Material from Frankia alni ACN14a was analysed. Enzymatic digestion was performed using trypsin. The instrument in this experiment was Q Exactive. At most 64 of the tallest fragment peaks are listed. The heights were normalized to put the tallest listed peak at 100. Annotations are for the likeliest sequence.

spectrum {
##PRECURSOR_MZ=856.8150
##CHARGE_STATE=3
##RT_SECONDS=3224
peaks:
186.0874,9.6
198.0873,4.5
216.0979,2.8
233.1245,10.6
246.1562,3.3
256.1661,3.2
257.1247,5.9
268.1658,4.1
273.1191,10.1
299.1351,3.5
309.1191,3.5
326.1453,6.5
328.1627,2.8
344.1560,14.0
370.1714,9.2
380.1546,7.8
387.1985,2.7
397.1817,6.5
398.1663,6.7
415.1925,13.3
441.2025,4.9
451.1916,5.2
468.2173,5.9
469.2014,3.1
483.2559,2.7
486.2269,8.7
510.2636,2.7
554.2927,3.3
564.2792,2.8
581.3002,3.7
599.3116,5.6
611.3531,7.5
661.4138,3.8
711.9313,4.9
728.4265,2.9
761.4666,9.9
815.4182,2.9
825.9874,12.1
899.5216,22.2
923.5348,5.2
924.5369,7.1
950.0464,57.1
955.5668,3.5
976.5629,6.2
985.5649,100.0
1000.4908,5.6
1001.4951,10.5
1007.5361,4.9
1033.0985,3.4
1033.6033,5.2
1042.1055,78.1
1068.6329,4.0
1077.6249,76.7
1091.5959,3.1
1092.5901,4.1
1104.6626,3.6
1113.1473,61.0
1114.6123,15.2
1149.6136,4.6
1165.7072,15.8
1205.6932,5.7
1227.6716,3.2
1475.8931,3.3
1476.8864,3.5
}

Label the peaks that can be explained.
- 985.5649: y19^2+
- 1042.1055: y20^2+
- 1077.6249: y21^2+
- 1113.1473: y22^2+
- 950.0464: y18^2+
- 899.5216: y17^2+
- 1165.7072: y12
- 344.1560: b4
- 415.1925: b5
- 825.9874: y16^2+
- 273.1191: int. SGQ
- 761.4666: y15^2+
- 186.0874: int. GQ
- 486.2269: b6
- 398.1663: b5-NH3
- 326.1453: b4-H2O
- 397.1817: b5-H2O
- 976.5629: y19-H2O^2+
- 257.1247: int. GQA
- 468.2173: b6-H2O
- 1205.6932: y24^2+
- 599.3116: b7
- 1033.6033: y20-H2O^2+ M+1
- 711.9313: y14^2+
- 198.0873: b3-H2O
- 661.4138: y13^2+
- 581.3002: b7-H2O
- 955.5668: y10
- 1033.0985: y20-H2O^2+
- 246.1562: y2
- 256.1661: int. AAL
- 469.2014: b6-NH3
- 216.0979: b3
- 328.1627: int. GQAA
- 387.1985: a5

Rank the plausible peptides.
ASGQAALATFEVTRPIVGAQAIGIAR (near certain)

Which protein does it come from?
Acyl-CoA dehydrogenase (FRAAL1585, Q0RQD5), residues 251 to 276.

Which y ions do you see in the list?
y2, y10, y12, y13, y14, y15, y16, y17, y18, y19, y20, y21, y22 and y24.

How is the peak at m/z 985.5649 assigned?
It is y19^2+ at m/z 985.5649: the last 19 residues (ATFEVTRPIVGAQAIGIAR), charge 2+.

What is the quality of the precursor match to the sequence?
Compared with the calculated m/z (856.8134), the error amounts to +1.9 ppm.